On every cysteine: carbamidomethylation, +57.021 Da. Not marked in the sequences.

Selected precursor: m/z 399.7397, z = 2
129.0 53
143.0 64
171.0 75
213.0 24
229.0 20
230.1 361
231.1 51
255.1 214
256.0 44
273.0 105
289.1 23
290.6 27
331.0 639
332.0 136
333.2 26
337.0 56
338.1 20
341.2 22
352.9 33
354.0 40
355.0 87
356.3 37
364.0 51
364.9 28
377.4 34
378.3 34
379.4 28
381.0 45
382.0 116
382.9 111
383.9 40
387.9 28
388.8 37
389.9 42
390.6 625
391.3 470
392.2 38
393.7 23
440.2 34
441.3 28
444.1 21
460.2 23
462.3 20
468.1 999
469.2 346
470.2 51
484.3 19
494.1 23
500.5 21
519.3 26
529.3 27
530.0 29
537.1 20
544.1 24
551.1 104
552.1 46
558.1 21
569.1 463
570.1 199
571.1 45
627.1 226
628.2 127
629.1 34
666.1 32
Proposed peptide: IQLLTPN
ID confidence: 0.75
Next best: nothing close
Measured neutral mass: 797.465 Da
What each peak is: 468.1 b4 | 331.0 y3 | 390.6 p-H2O 2+ | 569.1 b5 | 230.1 y2 | 469.2 b4 isotope | 570.1 b5 isotope | 551.1 b5-H2O | 355.0 b3 | 337.0 b3-H2O | 666.1 b6 | 444.1 y4

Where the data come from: Proteins were cut into peptides with trypsin. Fragment ions were generated by CID. Low-resolution MS/MS; allow 0.5 m/z on fragment masses.